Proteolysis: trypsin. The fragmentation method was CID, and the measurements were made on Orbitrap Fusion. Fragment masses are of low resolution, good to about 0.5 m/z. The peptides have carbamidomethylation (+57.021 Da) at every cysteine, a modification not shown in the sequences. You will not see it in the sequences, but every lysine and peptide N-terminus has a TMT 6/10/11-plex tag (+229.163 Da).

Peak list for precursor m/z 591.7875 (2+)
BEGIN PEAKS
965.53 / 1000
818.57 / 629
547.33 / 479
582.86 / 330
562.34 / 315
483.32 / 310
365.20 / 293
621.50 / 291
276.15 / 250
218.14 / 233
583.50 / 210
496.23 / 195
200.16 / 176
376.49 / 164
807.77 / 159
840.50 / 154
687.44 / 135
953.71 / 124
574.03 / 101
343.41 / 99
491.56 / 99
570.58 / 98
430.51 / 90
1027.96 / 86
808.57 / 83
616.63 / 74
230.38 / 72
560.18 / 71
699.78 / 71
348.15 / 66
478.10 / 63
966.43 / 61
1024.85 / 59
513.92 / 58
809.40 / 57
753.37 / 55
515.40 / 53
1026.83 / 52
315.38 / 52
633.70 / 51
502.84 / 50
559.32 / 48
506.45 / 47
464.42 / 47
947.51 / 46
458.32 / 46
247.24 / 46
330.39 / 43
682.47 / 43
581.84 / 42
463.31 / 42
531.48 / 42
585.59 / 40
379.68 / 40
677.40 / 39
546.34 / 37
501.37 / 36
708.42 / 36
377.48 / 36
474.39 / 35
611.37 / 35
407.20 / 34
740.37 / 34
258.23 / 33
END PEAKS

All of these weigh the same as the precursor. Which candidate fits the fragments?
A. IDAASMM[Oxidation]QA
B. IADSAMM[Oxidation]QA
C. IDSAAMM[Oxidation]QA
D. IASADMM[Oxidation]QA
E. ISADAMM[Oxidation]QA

Result: E, ISADAMM[Oxidation]QA. Totals of matched b and y ions: 10 for A, 9 for B, 10 for C, 11 for D and 13 for E.

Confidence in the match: 99%
Peak assignments: [(965.53, "b7"), (818.57, "b6"), (582.86, "precursor-H2O(2+)"), (483.32, "b3-H2O"), (365.20, "y3"), (218.14, "y2"), (496.23, "y4"), (200.16, "y2-H2O"), (840.50, "y8"), (687.44, "b5"), (343.41, "b1"), (430.51, "b2"), (348.15, "y3-NH3"), (966.43, "b7 iso1"), (753.37, "y7"), (315.38, "a1"), (947.51, "b7-H2O"), (501.37, "b3")]